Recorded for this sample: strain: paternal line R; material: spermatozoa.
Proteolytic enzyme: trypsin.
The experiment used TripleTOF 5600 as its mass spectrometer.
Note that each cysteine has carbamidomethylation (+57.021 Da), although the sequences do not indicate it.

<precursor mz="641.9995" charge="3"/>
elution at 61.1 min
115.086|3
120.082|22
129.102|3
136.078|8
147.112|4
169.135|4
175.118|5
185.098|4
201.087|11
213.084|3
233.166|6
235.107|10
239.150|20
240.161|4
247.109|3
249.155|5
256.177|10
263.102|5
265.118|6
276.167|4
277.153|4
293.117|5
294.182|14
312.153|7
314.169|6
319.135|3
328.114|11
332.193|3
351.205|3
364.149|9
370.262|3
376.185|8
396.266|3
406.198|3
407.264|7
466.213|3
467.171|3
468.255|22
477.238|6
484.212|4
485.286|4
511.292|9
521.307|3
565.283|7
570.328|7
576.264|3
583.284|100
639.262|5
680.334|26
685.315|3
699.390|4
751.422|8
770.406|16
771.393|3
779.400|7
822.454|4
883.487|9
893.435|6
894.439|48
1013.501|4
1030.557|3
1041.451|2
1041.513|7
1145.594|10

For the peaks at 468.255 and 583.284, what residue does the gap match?
For a gap of 115.029, the match is aspartate (D), with residue mass 115.027.

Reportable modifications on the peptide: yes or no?
None.

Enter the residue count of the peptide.
Residue count: 16.

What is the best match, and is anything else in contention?
VRPDDPVDFLAEYLFK
Estimated probability: 0.99

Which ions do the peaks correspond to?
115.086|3 [none]
120.082|22 [imm. F]
129.102|3 [y1-H2O]
136.078|8 [imm. Y]
147.112|4 [y1]
169.135|4 [none]
175.118|5 [none]
185.098|4 [none]
201.087|11 [internal-AE]
213.084|3 [internal-PD]
233.166|6 [none]
235.107|10 [internal-DF-CO]
239.150|20 [b2-NH3]
240.161|4 [none]
247.109|3 [none]
249.155|5 [none]
256.177|10 [b2]
263.102|5 [internal-DF]
265.118|6 [none]
276.167|4 [y2-H2O]
277.153|4 [y2-NH3]
293.117|5 [none]
294.182|14 [y2]
312.153|7 [internal-DPV]
314.169|6 [internal-LAE]
319.135|3 [none]
328.114|11 [internal-PDD]
332.193|3 [internal-FLA]
351.205|3 [none]
364.149|9 [internal-AEY]
370.262|3 [none]
376.185|8 [internal-DFL]
396.266|3 [none]
406.198|3 [internal-EYL]
407.264|7 [y3]
466.213|3 [none]
467.171|3 [none]
468.255|22 [b4]
477.238|6 [none]
484.212|4 [internal-RPDD]
485.286|4 [none]
511.292|9 [none]
521.307|3 [none]
565.283|7 [none]
570.328|7 [y4]
576.264|3 [none]
583.284|100 [b5]
639.262|5 [internal-PDDPVD]
680.334|26 [b6]
685.315|3 [none]
699.390|4 [none]
751.422|8 [none]
770.406|16 [y6]
771.393|3 [none]
779.400|7 [b7]
822.454|4 [none]
883.487|9 [y7]
893.435|6 [none]
894.439|48 [b8]
1013.501|4 [a9]
1030.557|3 [y8]
1041.451|2 [none]
1041.513|7 [b9]
1145.594|10 [y9]

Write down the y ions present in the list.
y1, y2, y3, y4, y6, y7, y8 and y9.

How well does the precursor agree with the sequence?
We calculate m/z 641.9999, so the error is -0.6 ppm.